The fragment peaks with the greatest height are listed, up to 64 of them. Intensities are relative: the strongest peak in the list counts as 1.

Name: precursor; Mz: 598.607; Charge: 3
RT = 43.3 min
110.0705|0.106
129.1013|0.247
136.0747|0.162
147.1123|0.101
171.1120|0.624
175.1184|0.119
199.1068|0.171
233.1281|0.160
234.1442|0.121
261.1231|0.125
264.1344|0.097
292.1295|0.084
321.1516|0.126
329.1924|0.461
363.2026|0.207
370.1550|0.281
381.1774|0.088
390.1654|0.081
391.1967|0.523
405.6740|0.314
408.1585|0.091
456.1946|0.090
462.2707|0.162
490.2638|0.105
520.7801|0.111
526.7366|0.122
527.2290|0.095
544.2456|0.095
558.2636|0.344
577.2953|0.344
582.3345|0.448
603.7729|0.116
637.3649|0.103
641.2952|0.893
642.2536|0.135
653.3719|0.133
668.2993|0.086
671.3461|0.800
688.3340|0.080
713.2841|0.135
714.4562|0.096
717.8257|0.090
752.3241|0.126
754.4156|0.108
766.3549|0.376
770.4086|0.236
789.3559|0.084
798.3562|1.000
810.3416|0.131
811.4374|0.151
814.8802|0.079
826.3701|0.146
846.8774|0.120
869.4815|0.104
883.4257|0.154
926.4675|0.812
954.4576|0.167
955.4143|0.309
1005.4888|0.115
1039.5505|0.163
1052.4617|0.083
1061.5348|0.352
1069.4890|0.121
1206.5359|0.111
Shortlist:
  TPPYEHDALEPYM[+15.9949]SK (99%)
PTMs: oxidation on M13
Theoretical neutral mass: 1792.7978 Da
Backbone bonds with an ion: 12 of 14
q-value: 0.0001
Source protein: superoxide dismutase (KIW84_053281, A0A9D4WUN8)
Measured neutral mass: 1792.799 Da
Peak assignments: y1 at 147.1123, y2 at 234.1442, y3 at 381.1774, y4 at 544.2456, y5 at 641.2952, y5++ at 321.1516, y7 at 883.4257, y8 at 954.4576, y9 at 1069.4890, y10 at 1206.5359, y10++ at 603.7729, y11++ at 668.2993, y13++ at 798.3562, y14++ at 846.8774, b2 at 199.1068, b8++ at 456.1946, y1-H2O at 129.1013, y5-CH4SO at 577.2953, y6-H2O at 752.3241, y9-CH4SO at 1005.4888, y9-NH3 at 1052.4617, y9-NH3++ at 526.7366, y13-CH4SO++ at 766.3549, y13-H2O++ at 789.3559, y14-CH4SO++ at 814.8802, a2 at 171.1120, int. PYE at 390.1654, int. PYM[+15.9949] at 408.1585, int. PYEHD at 642.2536, int. PYEHDA at 713.2841, H immonium at 110.0705, Y immonium at 136.0747

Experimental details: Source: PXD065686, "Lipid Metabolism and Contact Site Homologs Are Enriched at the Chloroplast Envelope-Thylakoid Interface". The sample under study is from Lathyrus oleraceus. Sample details: material: chloroplast membrane fraction; extract: sucrose gradient membrane fraction, in-gel tryptic digest. Protein cleavage by trypsin. Mass spectrometer used: Orbitrap Eclipse.